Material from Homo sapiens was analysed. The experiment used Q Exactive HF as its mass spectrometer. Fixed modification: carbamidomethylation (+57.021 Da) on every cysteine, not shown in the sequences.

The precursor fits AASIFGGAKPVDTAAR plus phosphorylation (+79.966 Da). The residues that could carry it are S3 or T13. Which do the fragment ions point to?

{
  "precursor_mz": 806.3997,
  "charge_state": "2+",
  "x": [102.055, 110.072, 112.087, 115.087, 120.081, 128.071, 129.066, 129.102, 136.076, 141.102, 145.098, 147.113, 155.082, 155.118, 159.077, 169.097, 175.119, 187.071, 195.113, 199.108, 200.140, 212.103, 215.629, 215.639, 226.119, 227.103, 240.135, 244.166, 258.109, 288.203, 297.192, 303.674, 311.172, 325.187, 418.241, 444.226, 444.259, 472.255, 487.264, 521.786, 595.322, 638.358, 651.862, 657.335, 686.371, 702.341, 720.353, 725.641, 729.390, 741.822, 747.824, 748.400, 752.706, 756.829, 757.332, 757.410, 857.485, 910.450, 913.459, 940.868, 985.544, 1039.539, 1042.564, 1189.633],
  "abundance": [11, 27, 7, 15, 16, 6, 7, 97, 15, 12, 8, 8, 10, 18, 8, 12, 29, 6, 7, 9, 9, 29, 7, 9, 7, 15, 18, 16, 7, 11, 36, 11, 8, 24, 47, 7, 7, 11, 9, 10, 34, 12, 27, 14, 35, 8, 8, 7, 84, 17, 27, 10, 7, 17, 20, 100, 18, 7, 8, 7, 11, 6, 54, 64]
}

With the modification at S3, the peptide reads AAS(+79.97)IFGGAKPVDTAAR. Localization to S3 is in line with y(7) at 729.390, y(11) at 1042.564 and y(12) at 1189.633; localization to T13 is not.

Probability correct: 0.99
Peak assignments: 175.119 [y(1)]; 418.241 [y(4)]; 729.390 [y(7)]; 857.485 [y(8)]; 985.544 [y(10)]; 1042.564 [y(11)]; 521.786 [y(11)++]; 1189.633 [y(12)]; 595.322 [y(12)++]; 651.862 [y(13)++]; 686.371 [y(14)-H3PO4++]; 212.103 [b(3)-H3PO4]; 325.187 [b(4)-H3PO4]; 472.255 [b(5)-H3PO4]; 657.335 [b(8)-H3PO4]; 115.087 [a(2)]; 757.410 [p-H3PO4++]; 129.066 [int. GA]; 200.140 [int. AK]; 297.192 [int. AKP]; 112.087 [Imm-R-NH3]; 120.081 [Imm-F]